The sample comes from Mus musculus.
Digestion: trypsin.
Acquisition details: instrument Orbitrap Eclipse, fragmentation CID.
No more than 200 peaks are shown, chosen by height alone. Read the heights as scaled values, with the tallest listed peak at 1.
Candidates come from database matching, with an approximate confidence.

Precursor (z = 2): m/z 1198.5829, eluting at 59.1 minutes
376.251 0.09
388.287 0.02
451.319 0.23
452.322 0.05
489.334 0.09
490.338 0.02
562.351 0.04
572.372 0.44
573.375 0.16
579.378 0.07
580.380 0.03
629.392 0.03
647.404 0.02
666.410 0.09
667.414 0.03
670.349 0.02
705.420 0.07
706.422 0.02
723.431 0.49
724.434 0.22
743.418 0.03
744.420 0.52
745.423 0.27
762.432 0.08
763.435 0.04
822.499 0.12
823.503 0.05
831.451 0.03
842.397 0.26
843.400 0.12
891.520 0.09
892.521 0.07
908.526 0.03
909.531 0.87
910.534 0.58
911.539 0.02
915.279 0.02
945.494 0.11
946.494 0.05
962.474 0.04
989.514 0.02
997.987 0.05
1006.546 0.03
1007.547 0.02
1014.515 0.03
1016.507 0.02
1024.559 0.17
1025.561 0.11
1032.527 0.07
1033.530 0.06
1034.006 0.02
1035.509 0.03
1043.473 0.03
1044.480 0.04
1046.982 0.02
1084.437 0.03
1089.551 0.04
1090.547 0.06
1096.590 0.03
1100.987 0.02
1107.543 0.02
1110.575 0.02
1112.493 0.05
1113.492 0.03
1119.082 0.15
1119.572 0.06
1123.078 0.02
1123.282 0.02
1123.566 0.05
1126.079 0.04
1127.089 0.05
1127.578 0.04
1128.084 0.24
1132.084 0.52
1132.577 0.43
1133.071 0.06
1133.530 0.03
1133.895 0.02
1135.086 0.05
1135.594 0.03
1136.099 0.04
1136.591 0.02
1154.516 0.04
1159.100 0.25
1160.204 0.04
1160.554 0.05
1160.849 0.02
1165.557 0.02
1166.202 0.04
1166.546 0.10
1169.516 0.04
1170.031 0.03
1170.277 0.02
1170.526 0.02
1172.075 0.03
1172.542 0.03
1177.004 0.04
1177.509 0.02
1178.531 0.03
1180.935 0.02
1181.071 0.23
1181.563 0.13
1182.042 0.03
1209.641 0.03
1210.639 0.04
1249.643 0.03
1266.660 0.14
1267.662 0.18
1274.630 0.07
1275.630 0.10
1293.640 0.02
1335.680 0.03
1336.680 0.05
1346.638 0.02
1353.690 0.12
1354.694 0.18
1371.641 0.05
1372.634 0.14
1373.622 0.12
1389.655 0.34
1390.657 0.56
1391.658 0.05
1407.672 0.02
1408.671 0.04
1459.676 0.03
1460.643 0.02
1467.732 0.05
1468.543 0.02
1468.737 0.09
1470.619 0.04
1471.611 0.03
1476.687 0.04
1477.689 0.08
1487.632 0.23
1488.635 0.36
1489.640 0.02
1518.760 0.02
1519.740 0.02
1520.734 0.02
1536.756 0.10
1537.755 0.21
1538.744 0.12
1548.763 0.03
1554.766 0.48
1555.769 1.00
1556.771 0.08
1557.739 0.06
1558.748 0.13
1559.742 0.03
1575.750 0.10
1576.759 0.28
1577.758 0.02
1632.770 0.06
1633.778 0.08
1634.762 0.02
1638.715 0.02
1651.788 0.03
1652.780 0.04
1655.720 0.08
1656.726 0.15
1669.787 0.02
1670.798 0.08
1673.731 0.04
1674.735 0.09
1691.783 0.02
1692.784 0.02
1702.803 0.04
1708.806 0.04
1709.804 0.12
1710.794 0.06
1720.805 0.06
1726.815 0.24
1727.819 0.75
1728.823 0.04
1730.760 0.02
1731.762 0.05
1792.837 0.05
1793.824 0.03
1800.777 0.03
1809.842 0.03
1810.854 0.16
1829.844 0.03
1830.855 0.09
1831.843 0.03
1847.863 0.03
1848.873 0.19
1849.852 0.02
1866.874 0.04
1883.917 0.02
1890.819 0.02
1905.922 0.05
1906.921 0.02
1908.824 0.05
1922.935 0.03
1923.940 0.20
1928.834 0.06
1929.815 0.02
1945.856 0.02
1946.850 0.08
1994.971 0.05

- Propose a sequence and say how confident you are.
  (+304.21)-ALT(+79.97)GDSNSGGQDSVGSQK(+304.21)
ID confidence: very high

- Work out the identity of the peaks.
  b1 = 376.251 | y1 = 451.319 | y1 M+1 = 452.322 | b2 = 489.334 | b2 M+1 = 490.338 | y2-NH3 = 562.351 | b3-H3PO4 = 572.372 | b3-H3PO4 M+1 = 573.375 | y2 = 579.378 | y2 M+1 = 580.380 | b4-H3PO4 = 629.392 | y3 = 666.410 | y3 M+1 = 667.414 | b3 = 670.349 | y4-H2O = 705.420 | y4-H2O M+1 = 706.422 | y4 = 723.431 | y4 M+1 = 724.434 | b5-H3PO4 = 744.420 | b5-H3PO4 M+1 = 745.423 | y5 = 822.499 | y5 M+1 = 823.503 | b6-H3PO4 = 831.451 | b5 = 842.397 | b5 M+1 = 843.400 | y6-H2O = 891.520 | y6-H2O M+1 = 892.521 | y6 = 909.531 | y6 M+1 = 910.534 | y6 M+2 = 911.539 | b7-H3PO4 = 945.494 | b7-H3PO4 M+1 = 946.494 | y7-H2O = 1006.546 | y7-H2O M+1 = 1007.547 | y7 = 1024.559 | y7 M+1 = 1025.561 | b8-H3PO4 = 1032.527 | b8-H3PO4 M+1 = 1033.530 | b7 = 1043.473 | b7 M+1 = 1044.480 | b9-H3PO4 = 1089.551 | b8-H2O = 1112.493 | b8-H2O M+1 = 1113.492 | b9-H2O = 1169.516 | b9-H2O M+1 = 1170.526 | y9 = 1209.641 | y9 M+1 = 1210.639 | y10-NH3 = 1249.643 | y10 = 1266.660 | y10 M+1 = 1267.662 | b11-H3PO4 = 1274.630 | b11-H3PO4 M+1 = 1275.630 | y11-H2O = 1335.680 | y11 = 1353.690 | y11 M+1 = 1354.694 | b12-H3PO4 = 1389.655 | b12-H3PO4 M+1 = 1390.657 | b12-H3PO4 M+2 = 1391.658 | y12 = 1467.732 | y12 M+1 = 1468.737 | b13-H3PO4 = 1476.687 | b12 = 1487.632 | b12 M+1 = 1488.635 | b12 M+2 = 1489.640 | y13-H2O = 1536.756 | y13 = 1554.766 | b14-H3PO4 = 1575.750 | b15-H3PO4 = 1632.770 | b15-H3PO4 M+1 = 1633.778 | y14-H2O = 1651.788 | y14-NH3 = 1652.780 | b14-H2O = 1655.720 | b14-H2O M+1 = 1656.726 | y14 = 1669.787 | b14 = 1673.731 | y15-H2O = 1708.806 | y15 = 1726.815 | b15 = 1730.760 | y16-H3PO4 = 1809.842 | b17-H3PO4 = 1847.863 | y17-H3PO4 = 1922.935 | b17-NH3 = 1928.834 | b17 = 1945.856

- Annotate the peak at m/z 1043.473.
  m/z 1043.473: b7, the first 7 residues (ALTGDSN), charge 1+.

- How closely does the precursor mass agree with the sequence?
  Theoretical m/z 1198.5830; mass error 0.0 ppm.

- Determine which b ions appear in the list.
  b1, b2, b3, b5, b7, b12, b14, b15 and b17.